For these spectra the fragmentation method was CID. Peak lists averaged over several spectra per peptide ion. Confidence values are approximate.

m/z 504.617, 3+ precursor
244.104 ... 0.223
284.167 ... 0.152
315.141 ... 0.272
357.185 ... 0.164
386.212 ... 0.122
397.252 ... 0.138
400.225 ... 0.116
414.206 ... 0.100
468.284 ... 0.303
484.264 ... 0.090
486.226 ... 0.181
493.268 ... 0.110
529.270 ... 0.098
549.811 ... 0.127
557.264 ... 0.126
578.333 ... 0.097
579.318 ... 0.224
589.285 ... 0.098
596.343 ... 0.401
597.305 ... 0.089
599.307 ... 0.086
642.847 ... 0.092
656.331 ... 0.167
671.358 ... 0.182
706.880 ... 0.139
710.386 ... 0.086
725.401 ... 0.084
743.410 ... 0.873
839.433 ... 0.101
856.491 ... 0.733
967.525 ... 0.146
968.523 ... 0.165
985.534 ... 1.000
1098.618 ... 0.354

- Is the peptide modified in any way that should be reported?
  No, nothing to report.

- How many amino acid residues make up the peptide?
  The peptide is 13 residues long.

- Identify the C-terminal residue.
  Lysine (K).

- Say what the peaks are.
  284.167 = y2 +HK, 397.252 = y3 +L, 468.284 = y4 +A, 596.343 = y5 +Q, 743.410 = y6 +F, 856.491 = y7 +L, 985.534 = y8 +E, 493.268 = y8²⁺, 1098.618 = y9 +I, 549.811 = y9²⁺, 642.847 = y10²⁺ +W, 671.358 = y11²⁺ +G, 706.880 = y12²⁺ +A, 414.206 = b4, 656.331 = b6 +IE, 579.318 = y5-NH3, 967.525 = y8-H2O, 484.264 = y8-H2O²⁺, 386.212 = a4, 244.104 = internal-GW, 315.141 = internal-AGW, 357.185 = internal-GWI, 486.226 = internal-GWIE, 968.523 = y8-H2O isotope

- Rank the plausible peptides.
  VAGWIELFQALHK (99%)

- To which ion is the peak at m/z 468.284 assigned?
  m/z 468.284 is labelled y4, which refers to the last 4 residues (ALHK), charge 1+.